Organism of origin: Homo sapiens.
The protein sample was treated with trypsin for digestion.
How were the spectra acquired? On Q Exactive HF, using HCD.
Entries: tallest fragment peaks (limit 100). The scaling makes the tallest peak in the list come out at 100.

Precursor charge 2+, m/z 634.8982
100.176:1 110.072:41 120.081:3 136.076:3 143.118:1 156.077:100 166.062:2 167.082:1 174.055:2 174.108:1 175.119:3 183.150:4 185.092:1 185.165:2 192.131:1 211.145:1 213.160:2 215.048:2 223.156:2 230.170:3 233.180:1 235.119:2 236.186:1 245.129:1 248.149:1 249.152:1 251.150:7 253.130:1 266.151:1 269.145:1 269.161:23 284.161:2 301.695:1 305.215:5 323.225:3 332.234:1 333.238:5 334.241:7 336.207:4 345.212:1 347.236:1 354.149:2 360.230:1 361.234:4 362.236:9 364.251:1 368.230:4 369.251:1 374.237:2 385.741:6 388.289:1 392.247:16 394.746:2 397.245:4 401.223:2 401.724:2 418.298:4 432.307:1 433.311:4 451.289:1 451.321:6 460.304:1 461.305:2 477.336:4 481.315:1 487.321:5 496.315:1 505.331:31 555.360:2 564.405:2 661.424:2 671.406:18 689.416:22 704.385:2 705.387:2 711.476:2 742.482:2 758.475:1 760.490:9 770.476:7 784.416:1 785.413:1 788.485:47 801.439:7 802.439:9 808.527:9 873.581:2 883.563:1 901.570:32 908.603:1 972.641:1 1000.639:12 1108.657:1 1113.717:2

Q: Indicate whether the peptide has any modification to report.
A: Yes, it is modified: a TMTpro tag on the N-terminus.

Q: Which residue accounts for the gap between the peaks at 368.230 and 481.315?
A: The difference is 113.085, which corresponds to leucine or isoleucine (L/I), residue mass 113.084.

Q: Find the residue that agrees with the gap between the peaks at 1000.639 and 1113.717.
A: Gap: 113.078 | Match: leucine or isoleucine (L/I) | Residue mass: 113.084

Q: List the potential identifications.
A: (+304.21)-SLPSVLVIH
Confidence: 0.99
Lower-ranked matches: -

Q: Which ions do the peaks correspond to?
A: 156.077 = y1 | 269.161 = y2 | 368.230 = y3 | 481.315 = y4 | 392.247 = b1 | 505.331 = b2 | 689.416 = b4 | 788.485 = b5 | 901.570 = b6 | 1000.639 = b7 | 1113.717 = b8 | 251.150 = y2-18 | 487.321 = b2-18 | 671.406 = b4-18 | 770.476 = b5-18 | 883.563 = b6-18 | 364.251 = a1 | 477.336 = a2 | 661.424 = a4 | 760.490 = a5 | 873.581 = a6 | 972.641 = a7 | 167.082 = internal PS-18 | 183.150 = internal LP-28 | 185.092 = internal PS | 185.165 = internal VL-28 | 211.145 = internal LP | 213.160 = internal VL | 266.151 = internal PSV-18 | 284.161 = internal PSV | 397.245 = internal LPSV | 496.315 = internal PSVLV | 110.072 = Imm-H | 305.215 = intact tag